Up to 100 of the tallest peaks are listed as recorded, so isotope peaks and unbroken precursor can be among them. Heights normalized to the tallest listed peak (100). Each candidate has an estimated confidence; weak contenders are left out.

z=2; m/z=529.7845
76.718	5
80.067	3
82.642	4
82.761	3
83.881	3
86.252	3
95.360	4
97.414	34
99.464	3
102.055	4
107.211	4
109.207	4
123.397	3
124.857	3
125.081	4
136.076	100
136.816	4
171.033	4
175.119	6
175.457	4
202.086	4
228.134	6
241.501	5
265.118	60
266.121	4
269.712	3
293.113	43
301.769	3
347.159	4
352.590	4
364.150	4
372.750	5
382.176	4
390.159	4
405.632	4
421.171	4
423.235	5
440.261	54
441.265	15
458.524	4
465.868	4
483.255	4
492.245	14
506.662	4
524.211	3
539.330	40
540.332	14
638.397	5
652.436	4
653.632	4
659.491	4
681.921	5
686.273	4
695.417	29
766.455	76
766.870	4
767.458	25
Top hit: YEAGVVPPAR
Match probability: 99%
Runners-up: -
PTMs: none
Molecular formula: C48H75N13O14
Bonds covered: 6 of 9
Residues whose order the peaks leave open: Y1-E2, P7-A9
Assigned peaks:
imm E	102.055
imm Y	136.076
y1	175.119
int(AGV)	228.134
a2	265.118
a2 isotope	266.121
b2	293.113
b3	364.150
b4	421.171
y4-NH3	423.235
y4	440.261
y4 isotope	441.265
y5	539.330
y5 isotope	540.332
y6	638.397
y7	695.417
y8	766.455
y8 isotope	767.458

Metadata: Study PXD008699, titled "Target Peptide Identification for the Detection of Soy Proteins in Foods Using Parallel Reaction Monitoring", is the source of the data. In terms of species, the sample is from Glycine max. Experimental condition: material: seed (soy ingredient); extract: Tris-HCl urea DTT PVPP buffer, tryptic digest. Digestion of the proteins employed trypsin. Note that the data were acquired on Q Exactive with HCD fragmentation.